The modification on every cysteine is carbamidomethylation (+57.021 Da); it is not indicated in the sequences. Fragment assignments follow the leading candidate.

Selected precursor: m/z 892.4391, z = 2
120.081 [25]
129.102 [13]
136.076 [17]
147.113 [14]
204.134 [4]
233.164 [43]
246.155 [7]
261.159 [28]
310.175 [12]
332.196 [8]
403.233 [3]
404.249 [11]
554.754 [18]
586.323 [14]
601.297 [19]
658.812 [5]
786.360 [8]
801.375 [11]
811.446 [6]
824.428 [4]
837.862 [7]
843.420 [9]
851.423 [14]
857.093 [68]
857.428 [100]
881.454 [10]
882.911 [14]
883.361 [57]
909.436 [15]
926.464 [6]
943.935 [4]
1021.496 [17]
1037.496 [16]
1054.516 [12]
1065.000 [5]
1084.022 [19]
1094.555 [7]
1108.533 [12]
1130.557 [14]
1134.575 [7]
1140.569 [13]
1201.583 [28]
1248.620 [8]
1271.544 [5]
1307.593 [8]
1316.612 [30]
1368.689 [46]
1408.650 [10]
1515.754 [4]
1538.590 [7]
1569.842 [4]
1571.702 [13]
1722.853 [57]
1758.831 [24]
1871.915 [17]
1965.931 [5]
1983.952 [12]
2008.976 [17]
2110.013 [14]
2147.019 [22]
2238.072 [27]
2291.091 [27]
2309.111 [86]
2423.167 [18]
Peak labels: 129.102 [y1-H2O+] | 136.076 [imm Y] | 147.113 [y1+] | 204.134 [y2+] | 404.249 [y4+] | 786.360 [y13++] | 1021.496 [y9+] | 1134.575 [y10+] | 1248.620 [y11+] | 1408.650 [y12+] | 1571.702 [y13+]
First choice: LVYCNLCEQSISLGK, 90%
PTMs: only the fixed ones
Chemical formula: C76H126N20O25S2
Precursor error: -0.4 ppm
Matched intensity: 10%
Protein match: Diacylglycerol kinase alpha (Dgka, O88673)
Residues: 217-231
Species: Mus musculus
Order taken from the database: L1-V2, C7-I11, S12-L13

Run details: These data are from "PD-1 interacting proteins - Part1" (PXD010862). The material is from Mus musculus. Sample conditions: material: CD4+ effector T cells; extract: Strep-Tactin affinity purification of PD-1 complexes. Cleavage enzyme: trypsin. These spectra were measured on Orbitrap Fusion Lumos. Where isotope peaks gave a fragment's charge, it was converted to its singly charged m/z.